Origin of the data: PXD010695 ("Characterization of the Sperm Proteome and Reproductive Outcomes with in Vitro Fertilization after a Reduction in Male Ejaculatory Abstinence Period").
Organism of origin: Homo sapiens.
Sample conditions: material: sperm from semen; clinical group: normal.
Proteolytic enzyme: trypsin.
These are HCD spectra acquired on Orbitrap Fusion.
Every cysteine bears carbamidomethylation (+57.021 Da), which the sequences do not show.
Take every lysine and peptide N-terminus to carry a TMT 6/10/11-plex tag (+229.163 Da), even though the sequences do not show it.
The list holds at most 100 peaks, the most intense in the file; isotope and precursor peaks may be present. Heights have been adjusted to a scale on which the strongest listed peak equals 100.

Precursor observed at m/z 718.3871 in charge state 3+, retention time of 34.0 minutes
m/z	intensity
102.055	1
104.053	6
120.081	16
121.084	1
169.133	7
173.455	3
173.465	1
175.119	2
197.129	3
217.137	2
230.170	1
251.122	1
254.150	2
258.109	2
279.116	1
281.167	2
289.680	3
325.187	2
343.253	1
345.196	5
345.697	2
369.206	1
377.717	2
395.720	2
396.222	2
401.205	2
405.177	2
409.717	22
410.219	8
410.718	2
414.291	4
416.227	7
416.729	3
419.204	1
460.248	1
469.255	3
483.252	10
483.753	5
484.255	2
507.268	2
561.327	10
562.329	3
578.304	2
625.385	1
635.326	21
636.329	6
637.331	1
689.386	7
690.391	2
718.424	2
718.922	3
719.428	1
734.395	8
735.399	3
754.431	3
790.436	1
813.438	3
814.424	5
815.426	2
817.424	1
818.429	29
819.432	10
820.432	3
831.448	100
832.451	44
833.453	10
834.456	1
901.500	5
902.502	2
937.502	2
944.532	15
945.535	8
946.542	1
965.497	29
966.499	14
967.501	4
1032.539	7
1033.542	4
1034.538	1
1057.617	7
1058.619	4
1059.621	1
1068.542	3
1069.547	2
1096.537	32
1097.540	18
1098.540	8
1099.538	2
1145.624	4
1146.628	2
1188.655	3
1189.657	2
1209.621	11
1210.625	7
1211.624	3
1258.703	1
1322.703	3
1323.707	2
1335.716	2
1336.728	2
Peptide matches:
- LAM[+15.9949]QEFMILPVGAANFR (confidence 99%)
PTMs: oxidation on M3 | Theoretical neutral mass: 2152.1376 Da | Error: +0.9 ppm | Bond coverage: 14 of 16 | Order taken from the database: A14-F16
Identified fragments:
102.055 → imm E
104.053 → imm M
120.081 → imm F
121.084 → imm F M+1
169.133 → int. PV-CO
175.119 → y1
197.129 → int. PV
230.170 → cleaved tag
251.122 → int. FM-CO
254.150 → int. PVG
258.109 → int. QE
279.116 → int. FM
325.187 → int. PVGA
343.253 → b1
396.222 → int. PVGAA
405.177 → int. QEF
414.291 → b2
416.227 → y8²⁺
416.729 → y8²⁺ M+1
419.204 → y3-NH3
507.268 → y4
561.327 → b3
562.329 → b3 M+1
578.304 → y5
625.385 → b4-CH4SO
635.326 → y6
636.329 → y6 M+1
637.331 → y6 M+2
689.386 → b4
690.391 → b4 M+1
734.395 → y7
735.399 → y7 M+1
754.431 → b5-CH4SO
790.436 → a5
814.424 → y8-NH3
815.426 → y8-NH3 M+1
818.429 → b5
819.432 → b5 M+1
820.432 → b5 M+2
831.448 → y8
832.451 → y8 M+1
833.453 → y8 M+2
834.456 → y8 M+3
901.500 → b6-CH4SO
902.502 → b6-CH4SO M+1
937.502 → a6
944.532 → y9
945.535 → y9 M+1
946.542 → y9 M+2
965.497 → b6
966.499 → b6 M+1
967.501 → b6 M+2
1032.539 → b7-CH4SO
1033.542 → b7-CH4SO M+1
1034.538 → b7-CH4SO M+2
1057.617 → y10
1058.619 → y10 M+1
1059.621 → y10 M+2
1068.542 → a7
1069.547 → a7 M+1
1096.537 → b7
1097.540 → b7 M+1
1098.540 → b7 M+2
1099.538 → b7 M+3
1145.624 → b8-CH4SO
1146.628 → b8-CH4SO M+1
1188.655 → y11
1189.657 → y11 M+1
1209.621 → b8
1210.625 → b8 M+1
1211.624 → b8 M+2
1258.703 → b9-CH4SO
1322.703 → b9
1323.707 → b9 M+1
1335.716 → y12
1336.728 → y12 M+1